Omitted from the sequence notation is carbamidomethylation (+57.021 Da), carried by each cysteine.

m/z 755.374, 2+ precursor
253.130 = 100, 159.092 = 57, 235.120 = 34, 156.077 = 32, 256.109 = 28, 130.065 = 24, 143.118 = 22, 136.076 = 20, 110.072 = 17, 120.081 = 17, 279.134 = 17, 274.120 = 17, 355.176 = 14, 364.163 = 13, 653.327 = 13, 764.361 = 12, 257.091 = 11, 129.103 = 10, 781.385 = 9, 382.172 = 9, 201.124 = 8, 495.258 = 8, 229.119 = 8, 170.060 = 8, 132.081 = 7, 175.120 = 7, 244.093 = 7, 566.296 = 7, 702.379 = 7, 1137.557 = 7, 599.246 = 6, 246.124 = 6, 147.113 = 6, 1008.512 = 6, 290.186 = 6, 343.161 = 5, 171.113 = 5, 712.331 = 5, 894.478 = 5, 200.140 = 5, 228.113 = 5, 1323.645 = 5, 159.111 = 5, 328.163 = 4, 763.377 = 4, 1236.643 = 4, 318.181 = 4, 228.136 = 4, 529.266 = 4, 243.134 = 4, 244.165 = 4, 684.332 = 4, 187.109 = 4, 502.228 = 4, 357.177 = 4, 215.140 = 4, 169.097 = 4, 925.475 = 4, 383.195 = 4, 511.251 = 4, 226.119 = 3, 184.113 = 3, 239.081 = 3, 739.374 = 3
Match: WSVENIQSALEPH
Certainty: 99%
Calculated mass: 1508.7260 Da | Share of listed intensity explained: 69% | Cleavages seen: 12 of 12 | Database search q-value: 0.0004 | Protein: Apolipophorins (Q9U943) | Measured neutral mass: 1508.733 Da | Peptide ends: one end was not made by the enzyme | Residues whose order the peaks leave open: none
Labelled peaks:
253.130 = 100 [y2], 159.092 = 57 [immonium W], 235.120 = 34 [y2-H2O], 156.077 = 32 [y1], 256.109 = 28 [b2-H2O], 130.065 = 24 [n/a], 143.118 = 22 [n/a], 136.076 = 20 [n/a], 110.072 = 17 [immonium H], 120.081 = 17 [n/a], 279.134 = 17 [n/a], 274.120 = 17 [b2], 355.176 = 14 [b3-H2O], 364.163 = 13 [y3-H2O], 653.327 = 13 [y6], 764.361 = 12 [y7-NH3], 257.091 = 11 [n/a], 129.103 = 10 [n/a], 781.385 = 9 [y7], 382.172 = 9 [y3], 201.124 = 8 [internal VE-CO], 495.258 = 8 [y4], 229.119 = 8 [internal VE], 170.060 = 8 [n/a], 132.081 = 7 [n/a], 175.120 = 7 [n/a], 244.093 = 7 [internal EN], 566.296 = 7 [y5], 702.379 = 7 [n/a], 1137.557 = 7 [y10], 599.246 = 6 [b5-NH3], 246.124 = 6 [a2], 147.113 = 6 [n/a], 1008.512 = 6 [y9], 290.186 = 6 [n/a], 343.161 = 5 [internal VEN], 171.113 = 5 [n/a], 712.331 = 5 [b6-NH3], 894.478 = 5 [y8], 200.140 = 5 [internal NI-CO], 228.113 = 5 [n/a], 1323.645 = 5 [y12], 159.111 = 5 [internal SV-CO], 328.163 = 4 [n/a], 763.377 = 4 [y7-H2O], 1236.643 = 4 [n/a], 318.181 = 4 [n/a], 228.136 = 4 [internal NI], 529.266 = 4 [n/a], 243.134 = 4 [internal LE], 244.165 = 4 [n/a], 684.332 = 4 [n/a], 187.109 = 4 [internal SV], 502.228 = 4 [b4], 357.177 = 4 [internal ENI], 215.140 = 4 [internal LE-CO], 169.097 = 4 [internal SV-H2O], 925.475 = 4 [n/a], 383.195 = 4 [n/a], 511.251 = 4 [n/a], 226.119 = 3 [n/a], 184.113 = 3 [n/a], 239.081 = 3 [n/a], 739.374 = 3 [n/a]

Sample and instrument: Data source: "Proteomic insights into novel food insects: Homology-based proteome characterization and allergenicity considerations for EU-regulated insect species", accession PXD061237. The sample: material: dried whole insect powder. Digest: trypsin. The spectra were recorded on Q Exactive HF.